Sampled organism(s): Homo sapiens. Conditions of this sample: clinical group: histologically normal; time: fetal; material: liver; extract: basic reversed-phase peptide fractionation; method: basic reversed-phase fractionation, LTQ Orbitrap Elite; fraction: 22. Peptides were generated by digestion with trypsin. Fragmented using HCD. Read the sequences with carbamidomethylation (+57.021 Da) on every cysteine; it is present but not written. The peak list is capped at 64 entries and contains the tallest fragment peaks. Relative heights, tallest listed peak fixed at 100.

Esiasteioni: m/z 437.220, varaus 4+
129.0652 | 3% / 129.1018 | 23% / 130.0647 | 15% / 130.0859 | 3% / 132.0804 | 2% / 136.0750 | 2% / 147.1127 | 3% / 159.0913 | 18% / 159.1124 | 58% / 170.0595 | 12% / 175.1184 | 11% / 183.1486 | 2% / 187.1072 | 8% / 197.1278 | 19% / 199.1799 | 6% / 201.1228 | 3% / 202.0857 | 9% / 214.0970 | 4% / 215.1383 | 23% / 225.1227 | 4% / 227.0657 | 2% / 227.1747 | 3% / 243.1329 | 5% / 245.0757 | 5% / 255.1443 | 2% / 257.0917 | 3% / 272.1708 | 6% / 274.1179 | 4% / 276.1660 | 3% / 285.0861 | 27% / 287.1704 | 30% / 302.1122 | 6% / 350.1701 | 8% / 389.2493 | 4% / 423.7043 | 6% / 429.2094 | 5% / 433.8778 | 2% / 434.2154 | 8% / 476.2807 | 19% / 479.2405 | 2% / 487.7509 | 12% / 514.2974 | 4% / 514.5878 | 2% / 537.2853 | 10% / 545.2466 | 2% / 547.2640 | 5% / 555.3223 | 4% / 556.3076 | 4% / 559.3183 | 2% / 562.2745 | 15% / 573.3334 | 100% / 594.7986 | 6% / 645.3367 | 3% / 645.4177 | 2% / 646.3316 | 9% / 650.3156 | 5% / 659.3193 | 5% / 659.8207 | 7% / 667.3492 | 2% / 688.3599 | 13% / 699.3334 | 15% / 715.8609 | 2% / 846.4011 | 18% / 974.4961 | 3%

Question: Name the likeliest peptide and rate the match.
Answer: SVELEDVKFHQCVR
Probability correct: 0.99
Also possible: none close

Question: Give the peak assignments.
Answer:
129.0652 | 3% ? / 129.1018 | 23% ? / 130.0647 | 15% ? / 130.0859 | 3% ? / 132.0804 | 2% ? / 136.0750 | 2% ? / 147.1127 | 3% ? / 159.0913 | 18% ? / 159.1124 | 58% a2 / 170.0595 | 12% ? / 175.1184 | 11% y1 / 183.1486 | 2% ? / 187.1072 | 8% b2 / 197.1278 | 19% ? / 199.1799 | 6% ? / 201.1228 | 3% ? / 202.0857 | 9% ? / 214.0970 | 4% ? / 215.1383 | 23% ? / 225.1227 | 4% ? / 227.0657 | 2% ? / 227.1747 | 3% ? / 243.1329 | 5% ? / 245.0757 | 5% ? / 255.1443 | 2% ? / 257.0917 | 3% ? / 272.1708 | 6% ? / 274.1179 | 4% ? / 276.1660 | 3% ? / 285.0861 | 27% ? / 287.1704 | 30% ? / 302.1122 | 6% ? / 350.1701 | 8% y5++ / 389.2493 | 4% ? / 423.7043 | 6% y6++ / 429.2094 | 5% ? / 433.8778 | 2% ? / 434.2154 | 8% y3 / 476.2807 | 19% ? / 479.2405 | 2% y7-NH3++ / 487.7509 | 12% y7++ / 514.2974 | 4% ? / 514.5878 | 2% ? / 537.2853 | 10% y8++ / 545.2466 | 2% y4-NH3 / 547.2640 | 5% ? / 555.3223 | 4% ? / 556.3076 | 4% ? / 559.3183 | 2% ? / 562.2745 | 15% y4 / 573.3334 | 100% ? / 594.7986 | 6% y9++ / 645.3367 | 3% ? / 645.4177 | 2% ? / 646.3316 | 9% ? / 650.3156 | 5% y10-H2O++ / 659.3193 | 5% y10++ / 659.8207 | 7% y10++ iso1 / 667.3492 | 2% ? / 688.3599 | 13% ? / 699.3334 | 15% y5 / 715.8609 | 2% y11++ / 846.4011 | 18% y6 / 974.4961 | 3% y7

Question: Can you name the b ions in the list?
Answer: b2.

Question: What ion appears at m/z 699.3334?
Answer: The ion observed at m/z 699.3334 is y5. It represents the last 5 residues (HQCVR), charge 1+.

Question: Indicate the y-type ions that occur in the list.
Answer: y1, y3, y4, y5, y6, y7, y8, y9, y10 and y11.

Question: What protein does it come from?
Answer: AP-1 complex subunit mu-2 (AP1M2, Q9Y6Q5), residues 230 to 243 (not unique: other genes encoding it, 1).